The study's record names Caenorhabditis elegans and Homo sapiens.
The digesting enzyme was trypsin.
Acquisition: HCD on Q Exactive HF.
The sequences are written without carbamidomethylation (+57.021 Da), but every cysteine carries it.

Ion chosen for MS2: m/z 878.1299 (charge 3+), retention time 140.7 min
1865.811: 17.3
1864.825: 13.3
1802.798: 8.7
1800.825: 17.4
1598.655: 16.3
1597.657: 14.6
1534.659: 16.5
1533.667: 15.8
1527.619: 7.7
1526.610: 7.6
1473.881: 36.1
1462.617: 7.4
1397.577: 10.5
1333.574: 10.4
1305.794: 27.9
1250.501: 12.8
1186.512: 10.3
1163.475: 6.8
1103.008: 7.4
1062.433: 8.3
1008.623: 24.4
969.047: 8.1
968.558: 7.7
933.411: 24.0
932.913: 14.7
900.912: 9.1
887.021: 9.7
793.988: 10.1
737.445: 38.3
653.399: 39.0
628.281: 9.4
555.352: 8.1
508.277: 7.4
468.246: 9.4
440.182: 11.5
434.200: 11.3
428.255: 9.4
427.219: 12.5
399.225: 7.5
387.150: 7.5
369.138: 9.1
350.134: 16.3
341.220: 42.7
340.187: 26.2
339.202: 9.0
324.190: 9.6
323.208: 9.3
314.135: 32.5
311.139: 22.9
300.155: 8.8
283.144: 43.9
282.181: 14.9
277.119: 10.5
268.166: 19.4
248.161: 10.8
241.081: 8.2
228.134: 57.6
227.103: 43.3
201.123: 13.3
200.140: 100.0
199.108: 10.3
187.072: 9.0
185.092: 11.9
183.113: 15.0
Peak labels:
mz,ion
248.161,y2 +TK
555.352,y5 +PPL
1008.623,y9
1305.794,y12 +PSL
653.399,y12++
1473.881,y14 +PA
737.445,y14++
793.988,y15++ +L
887.021,y17++ +GE
968.558,y18++ +Y
311.139,b2 +YF
440.182,b3 +E
283.144,a2
282.181,int. LPA
300.155,int. GEL
340.187,int. ELP
350.134,int. YGE
387.150,int. EEQ
Possible identities:
1. YFEEQYGELPAPSLPLRSPPLTK, probability 90%
Modified residues: none
Theoretical neutral mass: 2631.3585 Da
Error: +3.6 ppm
Share of listed intensity explained: 33%
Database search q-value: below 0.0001
Protein's organism: Caenorhabditis elegans
Precursor neutral mass: 2631.368 Da
Stretches of unproven order: Y1-F2, E4-Q5, G7-E8, P10-A11, P12-L14, P15-S18, P19-L21, T22-K23